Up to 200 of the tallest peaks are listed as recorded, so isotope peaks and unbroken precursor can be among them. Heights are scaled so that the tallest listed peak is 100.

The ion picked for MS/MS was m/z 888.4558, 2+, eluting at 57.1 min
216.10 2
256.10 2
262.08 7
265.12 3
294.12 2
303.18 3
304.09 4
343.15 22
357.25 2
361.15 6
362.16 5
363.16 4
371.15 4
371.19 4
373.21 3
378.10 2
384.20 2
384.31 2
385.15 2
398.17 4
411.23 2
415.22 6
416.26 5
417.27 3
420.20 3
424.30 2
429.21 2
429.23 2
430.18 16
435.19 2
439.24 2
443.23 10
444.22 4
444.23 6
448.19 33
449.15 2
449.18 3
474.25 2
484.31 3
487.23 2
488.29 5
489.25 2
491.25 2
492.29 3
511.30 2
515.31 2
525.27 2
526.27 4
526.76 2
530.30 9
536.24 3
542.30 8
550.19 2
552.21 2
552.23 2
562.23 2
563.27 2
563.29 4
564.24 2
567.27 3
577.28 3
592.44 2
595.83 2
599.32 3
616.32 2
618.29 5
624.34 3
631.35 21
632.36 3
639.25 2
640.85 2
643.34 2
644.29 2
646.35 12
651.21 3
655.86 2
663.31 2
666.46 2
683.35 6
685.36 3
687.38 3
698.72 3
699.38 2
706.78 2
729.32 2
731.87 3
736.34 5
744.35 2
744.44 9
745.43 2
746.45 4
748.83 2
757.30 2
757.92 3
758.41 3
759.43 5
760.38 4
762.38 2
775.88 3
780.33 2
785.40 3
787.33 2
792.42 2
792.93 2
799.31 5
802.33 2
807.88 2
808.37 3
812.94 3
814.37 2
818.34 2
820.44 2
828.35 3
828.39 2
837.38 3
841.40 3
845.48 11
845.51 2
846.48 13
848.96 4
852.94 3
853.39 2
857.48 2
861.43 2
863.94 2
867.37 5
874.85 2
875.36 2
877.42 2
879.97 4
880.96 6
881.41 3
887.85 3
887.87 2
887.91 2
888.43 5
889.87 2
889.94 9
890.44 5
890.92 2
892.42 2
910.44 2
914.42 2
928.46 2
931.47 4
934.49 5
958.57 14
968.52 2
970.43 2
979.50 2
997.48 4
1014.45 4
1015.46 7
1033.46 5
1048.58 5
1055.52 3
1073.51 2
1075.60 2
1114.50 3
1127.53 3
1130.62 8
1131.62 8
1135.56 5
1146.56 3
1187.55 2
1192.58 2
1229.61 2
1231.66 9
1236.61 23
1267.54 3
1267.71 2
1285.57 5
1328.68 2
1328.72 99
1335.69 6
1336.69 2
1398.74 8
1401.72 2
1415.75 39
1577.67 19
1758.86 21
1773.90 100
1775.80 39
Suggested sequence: C[+71.0371]SVSPTGDLTITNIQR
Confidence: 99%
Other contenders: n/a
PTMs: propionamide on C1
Calculated mass: 1774.8883 Da
Precursor error: +4.9 ppm
Explained intensity: 35%
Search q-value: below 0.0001
Measured neutral mass: 1774.897 Da
Ion assignments:
| m/z | ion |
|---|---|
| 303.18 | y2 |
| 416.26 | y3 |
| 530.30 | y4 |
| 631.35 | y5 |
| 744.44 | y6 |
| 845.48 | y7 |
| 958.57 | y8 |
| 1130.62 | y10 |
| 1231.66 | y11 |
| 1328.72 | y12 |
| 1415.75 | y13 |
| 757.92 | y14^2 |
| 262.08 | b2 |
| 361.15 | b3 |
| 448.19 | b4 |
| 818.34 | b8 |
| 655.86 | y12-H2O^2 |
| 1398.74 | y13-NH3 |
| 699.38 | y13-H2O^2 |
| 792.42 | y15-H2O^2 |
| 343.15 | b3-H2O |
| 430.18 | b4-H2O |
| 1014.45 | b10-H2O |
| 1127.53 | b11-H2O |
| 371.19 | int(SVSP) |
| 417.27 | y3+i |
| 792.93 | y15-H2O^2+i |
| 1131.62 | y10+i |

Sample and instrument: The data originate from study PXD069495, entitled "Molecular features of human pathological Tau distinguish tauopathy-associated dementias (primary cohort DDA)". The sample was prepared from Homo sapiens. The proteins had been digested by trypsin. Measurements were performed with timsTOF Pro as the instrument.